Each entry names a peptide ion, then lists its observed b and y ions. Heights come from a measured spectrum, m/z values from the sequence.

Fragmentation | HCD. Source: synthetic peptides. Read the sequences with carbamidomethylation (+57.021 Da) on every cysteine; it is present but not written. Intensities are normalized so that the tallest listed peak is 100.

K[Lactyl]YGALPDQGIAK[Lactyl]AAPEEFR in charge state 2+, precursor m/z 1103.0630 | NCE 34
175.119	11 y(1)+
322.187	13 y(2)+
364.187	14 b(2)+
421.208	46 b(3)+
451.230	7 y(3)+
492.245	26 b(4)+
605.329	6 b(5)+
677.325	35 y(5)+
748.362	22 y(6)+
800.902	3 y(14)++
819.400	26 y(7)+
857.444	2 y(15)++
1002.489	3 b(9)+
1019.516	16 y(8)+
1090.553	31 y(9)+
1203.637	8 y(10)+
1260.658	19 y(11)+
1388.717	19 y(12)+
1503.744	5 y(13)+
1600.797	100 y(14)+
1713.881	8 y(15)+
1784.918	2 y(16)+
1841.939	6 y(17)+

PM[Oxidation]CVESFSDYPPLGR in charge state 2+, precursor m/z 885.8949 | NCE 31
175.119	15 y(1)+
232.140	17 y(2)+
245.095	64 b(2)+
345.224	3 y(3)+
409.214	1 y(7)++
442.277	19 y(4)+
539.330	100 y(5)+
702.393	60 y(6)+
763.851	50 y(13)++
817.420	11 y(7)+
904.452	27 y(8)+
1051.521	25 y(9)+
1138.553	47 y(10)+
1267.595	52 y(11)+
1366.664	14 y(12)+

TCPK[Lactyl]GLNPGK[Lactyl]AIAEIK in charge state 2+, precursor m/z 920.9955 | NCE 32
147.113	21 y(1)+
260.197	18 y(2)+
359.138	2 b(3)+
389.239	10 y(3)+
460.277	19 y(4)+
573.361	9 y(5)+
616.276	6 b(5)+
634.819	1 b(11)++
644.398	17 y(6)+
741.930	4 y(13)++
790.456	100 y(14)++
844.514	4 y(7)+
901.535	6 y(8)+
940.456	1 b(8)+
998.588	81 y(9)+
1112.631	31 y(10)+
1225.715	7 y(11)+
1282.737	28 y(12)+
1452.751	1 b(13)+
1482.853	7 y(13)+
1579.905	25 y(14)+

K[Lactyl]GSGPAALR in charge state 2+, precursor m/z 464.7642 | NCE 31
175.119	86 y(1)+
258.145	59 b(2)+
264.169	3 y(5)++
288.203	17 y(2)+
292.679	5 y(6)++
336.195	11 y(7)++
345.177	22 b(3)+
359.240	7 y(3)+
377.708	3 b(8)++
402.198	7 b(4)+
527.330	47 y(5)+
584.352	44 y(6)+
671.383	71 y(7)+
728.405	100 y(8)+
754.409	10 b(8)+

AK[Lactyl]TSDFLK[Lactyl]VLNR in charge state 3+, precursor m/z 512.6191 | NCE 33
175.119	27 y(1)+
187.108	2 b(3)++
272.160	18 b(2)+
289.162	18 y(2)+
351.219	5 y(5)++
373.208	8 b(3)+
402.246	50 y(3)+
501.314	100 y(4)+
575.267	11 b(5)+
701.430	71 y(5)+
722.336	15 b(6)+
814.515	7 y(6)+
835.420	12 b(7)+

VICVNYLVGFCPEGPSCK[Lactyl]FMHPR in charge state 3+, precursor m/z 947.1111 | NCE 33
175.119	34 y(1)+
213.160	34 b(2)+
272.172	100 y(2)+
409.231	34 y(3)+
540.271	15 y(4)+
687.340	28 y(5)+
887.456	18 y(6)+
1288.593	50 y(10)+